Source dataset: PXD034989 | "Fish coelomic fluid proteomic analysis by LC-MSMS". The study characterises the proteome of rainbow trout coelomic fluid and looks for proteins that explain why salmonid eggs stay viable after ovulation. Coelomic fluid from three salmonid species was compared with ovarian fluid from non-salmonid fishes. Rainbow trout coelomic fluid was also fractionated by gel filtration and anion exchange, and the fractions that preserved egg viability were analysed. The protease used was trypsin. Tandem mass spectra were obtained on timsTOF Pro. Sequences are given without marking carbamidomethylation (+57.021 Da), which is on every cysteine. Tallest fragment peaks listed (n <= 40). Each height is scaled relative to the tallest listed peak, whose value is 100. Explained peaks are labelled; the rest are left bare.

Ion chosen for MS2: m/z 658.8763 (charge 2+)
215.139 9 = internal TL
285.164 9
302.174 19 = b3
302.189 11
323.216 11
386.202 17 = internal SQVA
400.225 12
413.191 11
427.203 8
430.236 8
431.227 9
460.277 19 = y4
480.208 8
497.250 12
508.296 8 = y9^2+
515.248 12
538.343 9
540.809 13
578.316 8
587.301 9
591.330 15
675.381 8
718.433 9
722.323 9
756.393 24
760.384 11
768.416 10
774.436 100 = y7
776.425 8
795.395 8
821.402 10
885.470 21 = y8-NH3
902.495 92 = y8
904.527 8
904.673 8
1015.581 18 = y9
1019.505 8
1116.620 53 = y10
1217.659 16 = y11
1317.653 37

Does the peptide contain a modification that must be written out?
None to report.

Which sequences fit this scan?
VTTLQSQVAELK (prob. 0.99)

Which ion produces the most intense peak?
The ion at m/z 774.436 is y7, corresponding to the last 7 residues (SQVAELK), charge 1+.

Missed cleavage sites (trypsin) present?
None present.